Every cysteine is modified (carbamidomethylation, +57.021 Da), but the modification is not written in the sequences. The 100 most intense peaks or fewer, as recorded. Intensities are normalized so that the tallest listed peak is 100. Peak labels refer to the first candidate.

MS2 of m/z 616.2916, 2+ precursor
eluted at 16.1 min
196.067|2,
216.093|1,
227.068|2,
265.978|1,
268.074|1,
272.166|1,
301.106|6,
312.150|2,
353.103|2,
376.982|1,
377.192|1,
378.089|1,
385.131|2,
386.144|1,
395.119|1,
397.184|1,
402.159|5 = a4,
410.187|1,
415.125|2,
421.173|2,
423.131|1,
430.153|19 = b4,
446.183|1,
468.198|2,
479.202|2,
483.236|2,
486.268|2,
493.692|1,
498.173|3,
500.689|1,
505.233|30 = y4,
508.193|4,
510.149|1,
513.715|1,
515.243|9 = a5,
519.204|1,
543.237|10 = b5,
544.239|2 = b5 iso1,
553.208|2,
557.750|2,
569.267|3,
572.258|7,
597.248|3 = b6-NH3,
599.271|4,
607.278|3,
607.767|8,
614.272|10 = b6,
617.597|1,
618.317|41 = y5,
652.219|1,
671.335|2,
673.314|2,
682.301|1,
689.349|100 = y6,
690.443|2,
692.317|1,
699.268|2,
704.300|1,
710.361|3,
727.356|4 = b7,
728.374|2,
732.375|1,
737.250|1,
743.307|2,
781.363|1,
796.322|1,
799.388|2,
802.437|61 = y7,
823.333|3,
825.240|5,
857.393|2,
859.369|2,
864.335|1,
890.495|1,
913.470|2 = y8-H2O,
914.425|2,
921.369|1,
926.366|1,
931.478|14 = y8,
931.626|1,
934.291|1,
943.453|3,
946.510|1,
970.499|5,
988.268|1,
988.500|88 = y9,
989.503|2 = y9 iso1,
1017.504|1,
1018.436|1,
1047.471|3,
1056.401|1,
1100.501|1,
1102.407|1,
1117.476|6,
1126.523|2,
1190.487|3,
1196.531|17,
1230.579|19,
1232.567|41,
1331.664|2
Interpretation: DQGEIAIESNR
ID confidence: 99%
Mods: none | Elemental formula: C49H82N16O21 | Theoretical neutral mass: 1230.5840 Da | Explained intensity: 63% | Bond coverage: 6 of 10 | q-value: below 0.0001 | Protein match: Hypervirulence associated protein TUDOR domain-containing protein (PDIGIT_LOCUS13147, A0A9W4XVX3) | Organism: Periconia digitata | Residues whose order the peaks leave open: D1-Q2, E8-R11

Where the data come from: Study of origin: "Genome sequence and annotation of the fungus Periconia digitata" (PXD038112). The sample derives from Periconia digitata. Conditions of this sample: strain: Y3 (CNCM I-4278); material: mycelium. Digestion protease: trypsin. Instrument | timsTOF Pro.